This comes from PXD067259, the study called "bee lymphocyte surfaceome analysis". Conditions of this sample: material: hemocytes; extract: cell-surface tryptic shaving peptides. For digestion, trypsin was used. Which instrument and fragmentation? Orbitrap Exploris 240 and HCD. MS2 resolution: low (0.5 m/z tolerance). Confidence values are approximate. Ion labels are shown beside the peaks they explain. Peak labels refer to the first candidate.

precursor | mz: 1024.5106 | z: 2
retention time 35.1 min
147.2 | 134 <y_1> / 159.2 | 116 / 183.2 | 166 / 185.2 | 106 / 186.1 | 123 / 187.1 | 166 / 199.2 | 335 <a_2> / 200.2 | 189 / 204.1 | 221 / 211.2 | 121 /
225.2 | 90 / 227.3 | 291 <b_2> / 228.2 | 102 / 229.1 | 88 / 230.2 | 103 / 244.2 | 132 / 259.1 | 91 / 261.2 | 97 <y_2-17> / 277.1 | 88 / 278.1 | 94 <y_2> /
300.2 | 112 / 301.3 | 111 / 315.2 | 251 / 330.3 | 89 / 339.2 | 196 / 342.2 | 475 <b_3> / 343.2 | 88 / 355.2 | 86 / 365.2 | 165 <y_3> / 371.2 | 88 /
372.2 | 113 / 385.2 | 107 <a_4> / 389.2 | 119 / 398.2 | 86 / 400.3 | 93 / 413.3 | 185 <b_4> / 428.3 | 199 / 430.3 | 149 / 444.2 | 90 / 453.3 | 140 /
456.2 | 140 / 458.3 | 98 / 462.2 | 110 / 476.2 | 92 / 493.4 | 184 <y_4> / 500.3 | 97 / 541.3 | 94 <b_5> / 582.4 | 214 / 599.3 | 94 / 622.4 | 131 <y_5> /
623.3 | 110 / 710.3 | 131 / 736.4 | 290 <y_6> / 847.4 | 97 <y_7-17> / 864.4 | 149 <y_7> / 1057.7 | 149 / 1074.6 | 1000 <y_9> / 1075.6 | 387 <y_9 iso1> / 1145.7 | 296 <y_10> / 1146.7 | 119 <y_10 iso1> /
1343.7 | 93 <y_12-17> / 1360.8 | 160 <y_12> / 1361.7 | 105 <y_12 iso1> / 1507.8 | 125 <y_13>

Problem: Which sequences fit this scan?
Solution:
#1 LLDAQFNTAPLQNEQSMK, very high, 99%

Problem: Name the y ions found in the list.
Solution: y1, y2, y3, y4, y5, y6, y7, y9, y10, y12 and y13.

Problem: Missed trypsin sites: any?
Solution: No missed cleavages.

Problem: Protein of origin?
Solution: Centrosome-associated zinc finger protein CP190 (LOC102654083, A0A7M7MQG6), residues 134 to 151.

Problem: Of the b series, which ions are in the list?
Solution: b2, b3, b4 and b5.